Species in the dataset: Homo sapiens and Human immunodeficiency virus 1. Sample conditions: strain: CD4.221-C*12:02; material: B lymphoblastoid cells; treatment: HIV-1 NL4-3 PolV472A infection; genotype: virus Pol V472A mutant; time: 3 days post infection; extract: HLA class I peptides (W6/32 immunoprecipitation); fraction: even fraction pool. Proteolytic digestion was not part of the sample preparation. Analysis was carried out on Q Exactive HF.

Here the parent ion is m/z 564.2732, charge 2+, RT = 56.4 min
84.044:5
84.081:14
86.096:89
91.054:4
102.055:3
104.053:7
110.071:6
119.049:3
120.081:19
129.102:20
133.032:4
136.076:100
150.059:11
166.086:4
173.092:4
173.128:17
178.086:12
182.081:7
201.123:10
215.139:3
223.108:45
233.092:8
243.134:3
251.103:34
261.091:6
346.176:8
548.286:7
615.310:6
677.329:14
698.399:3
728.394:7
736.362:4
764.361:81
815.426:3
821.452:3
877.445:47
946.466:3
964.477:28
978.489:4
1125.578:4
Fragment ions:
mz,ion
150.06,y1+
548.29,y4+
677.33,y5+
764.36,y6+
877.45,y7+
964.48,y8+
251.10,b2+
736.36,b6+
978.49,b8+
261.09,y2-H2O+
946.47,y8-H2O+
233.09,b2-H2O+
346.18,b3-H2O+
223.11,a2+
173.13,int. SI-CO
201.12,int. SI
215.14,int. LE-CO
243.13,int. LE
84.04,Imm-E-H2O
86.10,Imm-L/I
102.06,Imm-E
104.05,Imm-M
136.08,Imm-Y
Best match: YSISERLEM
How sure: confident
Other contenders: none close
PTMs: none
Chemical formula: C48H78N12O17S
Monoisotopic mass: 1126.5329 Da
Precursor error: -0.9 ppm
Intensity explained: 81%
Cleavages seen: 7 of 8
Protein match: Dynamin-binding protein (DNMBP, Q6XZF7)
Residues the ladder does not order: L7-E8